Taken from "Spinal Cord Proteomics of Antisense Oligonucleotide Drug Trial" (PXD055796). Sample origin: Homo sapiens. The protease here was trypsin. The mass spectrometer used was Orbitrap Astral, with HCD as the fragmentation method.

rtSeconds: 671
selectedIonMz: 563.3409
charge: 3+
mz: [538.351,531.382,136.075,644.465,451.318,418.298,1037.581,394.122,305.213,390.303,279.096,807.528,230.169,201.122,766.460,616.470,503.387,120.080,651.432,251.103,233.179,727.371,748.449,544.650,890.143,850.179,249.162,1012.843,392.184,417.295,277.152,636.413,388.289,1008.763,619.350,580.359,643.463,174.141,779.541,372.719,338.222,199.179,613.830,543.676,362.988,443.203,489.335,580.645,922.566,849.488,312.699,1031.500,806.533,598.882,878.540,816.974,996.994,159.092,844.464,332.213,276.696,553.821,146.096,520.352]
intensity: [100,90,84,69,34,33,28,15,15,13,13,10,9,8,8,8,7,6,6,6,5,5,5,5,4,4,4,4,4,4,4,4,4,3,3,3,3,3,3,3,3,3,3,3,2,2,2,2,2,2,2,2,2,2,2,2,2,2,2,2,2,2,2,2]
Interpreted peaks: 451.318: y1, 538.351: y2, 651.432: y3, 766.460: y4, 418.298: b1, 531.382: b2, 644.465: b3, 807.528: b4, 1037.581: b6, 748.449: y4-H2O, 390.303: a1, 503.387: a2, 616.470: a3, 201.122: int. LS, 249.162: int. IY-CO, 251.103: int. YD-CO, 277.152: int. IY, 279.096: int. YD, 394.122: int. YDD, 136.075: Y immonium, 305.213: whole tag
Top hit: (tmtpro)-LIIYDDLSK(tmtpro), high
Mods: a TMTpro tag on the N-terminus and a TMTpro tag on K9
Elemental formula: C66[13C]14H132N12[15N]4O22
Precursor mass error: -2.6 ppm
Bond coverage: 8 of 8
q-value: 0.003
From protein: ATP synthase F(1) complex subunit alpha, mitochondrial (ATP5F1A, P25705)
Taxon: Homo sapiens
Observed mass: 1687.001 Da
Termini: one end was not made by the enzyme